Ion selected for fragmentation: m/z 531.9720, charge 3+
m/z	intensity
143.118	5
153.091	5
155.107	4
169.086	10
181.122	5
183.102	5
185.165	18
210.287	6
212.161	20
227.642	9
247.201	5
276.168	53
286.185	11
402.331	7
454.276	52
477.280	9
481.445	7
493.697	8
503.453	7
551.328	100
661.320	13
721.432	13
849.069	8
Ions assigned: 286.185 [y2], 454.276 [y4], 227.642 [y4²⁺], 551.328 [y5], 276.168 [y5²⁺], 721.432 [y7], 661.320 [b6], 185.165 [a2]
Likeliest peptide: VLGEFDLVGIPPAPR(+14.02) 0.40; or another sequence or form 0.60
Neutral mass: 1592.894 Da

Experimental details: organism=Arabidopsis thaliana. The protease used was trypsin.